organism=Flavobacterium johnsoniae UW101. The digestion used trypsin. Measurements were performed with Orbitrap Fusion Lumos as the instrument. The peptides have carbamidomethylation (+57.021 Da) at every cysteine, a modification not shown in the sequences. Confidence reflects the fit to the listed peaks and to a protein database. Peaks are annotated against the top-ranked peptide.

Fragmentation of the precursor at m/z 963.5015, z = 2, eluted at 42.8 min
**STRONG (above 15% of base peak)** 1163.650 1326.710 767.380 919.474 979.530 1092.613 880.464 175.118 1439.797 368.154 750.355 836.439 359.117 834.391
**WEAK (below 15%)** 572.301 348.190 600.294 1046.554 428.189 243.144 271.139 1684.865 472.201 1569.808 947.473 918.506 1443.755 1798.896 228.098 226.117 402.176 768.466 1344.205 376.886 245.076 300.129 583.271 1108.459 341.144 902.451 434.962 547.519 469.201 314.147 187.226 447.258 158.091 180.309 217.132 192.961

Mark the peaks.
175.118: y1 +R, 767.380: y6, 880.464: y7 +L, 979.530: y8 +V, 1092.613: y9 +I, 1163.650: y10 +A, 1326.710: y11 +Y, 1439.797: y12 +L, 243.144: b2 +KN, 600.294: b5 +DEL, 834.391: b7 +YA, 947.473: b8 +I, 1046.554: b9 +V, 158.091: y1-NH3, 750.355: y6-NH3, 226.117: b2-NH3, 341.144: b3-NH3, 469.201: b4-H2O, 583.271: b5-NH3, 572.301: a5, 245.076: int(DE), 348.190: int(LYA), 359.117: int(NDE), 447.258: int(YAIV), 472.201: int(NDEL)

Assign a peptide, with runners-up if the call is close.
1. KNDELYAIVLPFSNFR, 99%

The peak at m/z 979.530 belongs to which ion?
Identity of m/z 979.530: y8 - the last 8 residues (VLPFSNFR), charge 1+.

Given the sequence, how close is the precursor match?
Theoretical m/z = 963.5096, thus error = -8.4 ppm.

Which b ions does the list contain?
b2, b5, b7, b8 and b9.